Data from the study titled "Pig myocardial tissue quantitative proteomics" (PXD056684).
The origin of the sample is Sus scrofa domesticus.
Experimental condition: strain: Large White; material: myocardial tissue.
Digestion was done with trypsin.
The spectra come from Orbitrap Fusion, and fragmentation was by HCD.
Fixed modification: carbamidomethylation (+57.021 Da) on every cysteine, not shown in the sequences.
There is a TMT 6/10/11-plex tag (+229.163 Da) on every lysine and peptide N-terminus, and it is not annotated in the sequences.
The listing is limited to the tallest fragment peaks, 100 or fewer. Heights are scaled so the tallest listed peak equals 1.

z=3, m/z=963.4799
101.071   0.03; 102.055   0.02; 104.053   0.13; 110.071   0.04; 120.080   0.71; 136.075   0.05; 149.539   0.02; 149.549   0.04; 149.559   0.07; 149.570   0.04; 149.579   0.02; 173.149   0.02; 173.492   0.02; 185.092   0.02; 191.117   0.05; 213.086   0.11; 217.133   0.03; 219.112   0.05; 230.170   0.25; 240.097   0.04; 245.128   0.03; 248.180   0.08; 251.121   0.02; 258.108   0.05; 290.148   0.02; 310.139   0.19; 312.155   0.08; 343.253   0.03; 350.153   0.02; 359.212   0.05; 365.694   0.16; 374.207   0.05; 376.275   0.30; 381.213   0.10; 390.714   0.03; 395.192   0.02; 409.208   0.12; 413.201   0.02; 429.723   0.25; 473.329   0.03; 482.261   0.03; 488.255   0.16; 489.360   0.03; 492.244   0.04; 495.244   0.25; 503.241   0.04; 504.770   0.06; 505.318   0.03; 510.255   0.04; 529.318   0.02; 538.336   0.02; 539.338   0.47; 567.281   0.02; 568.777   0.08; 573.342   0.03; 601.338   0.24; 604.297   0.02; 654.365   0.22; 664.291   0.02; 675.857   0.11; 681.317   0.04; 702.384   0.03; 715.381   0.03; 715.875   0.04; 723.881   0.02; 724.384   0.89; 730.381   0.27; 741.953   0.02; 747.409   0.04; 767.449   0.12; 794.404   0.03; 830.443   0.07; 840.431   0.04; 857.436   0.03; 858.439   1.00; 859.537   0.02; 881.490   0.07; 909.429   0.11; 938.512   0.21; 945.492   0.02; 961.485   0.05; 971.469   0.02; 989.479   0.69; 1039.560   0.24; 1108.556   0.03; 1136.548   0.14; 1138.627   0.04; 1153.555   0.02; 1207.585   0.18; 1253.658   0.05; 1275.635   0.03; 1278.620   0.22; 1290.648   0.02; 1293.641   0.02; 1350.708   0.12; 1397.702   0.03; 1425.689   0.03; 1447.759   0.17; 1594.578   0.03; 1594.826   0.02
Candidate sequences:
1. EEIEQMFAAFP[Oxidation]PDVTGNLDYK	high, 90%
Elemental formula: C125[13C]8H200N26[15N]2O41S
Mass error: -6.1 ppm
Matched intensity: 65%
Observed mass: 2887.418 Da
Order not shown by the fragments: none
Explained peaks: 101.07 imm(Q); 102.06 imm(E); 104.05 imm(M); 120.08 imm(F); 136.08 imm(Y); 185.09 int PD-CO; 191.12 int FA-CO; 213.09 int PD; 219.11 int FA; 230.17 tag ion; 240.10 int EQ-H2O; 258.11 int EQ; 290.15 int FAA; 312.16 int PDV; 350.15 int MFA; 359.21 b1; 376.28 y1; 413.20 int PDVT; 488.26 b2; 539.34 y2; 573.34 a3; 601.34 b3; 654.37 y3; 675.86 y10^2; 702.38 a4; 730.38 b4; 767.45 y4; 830.44 a5; 840.43 b5-H2O; 858.44 b5; 881.49 y5; 938.51 y6; 961.49 a6; 971.47 b6-H2O; 989.48 b6; 1039.56 y7; 1108.56 a7; 1136.55 b7; 1138.63 y8; 1207.59 b8; 1253.66 y9; 1278.62 b9; 1350.71 y10; 1397.70 a10; 1425.69 b10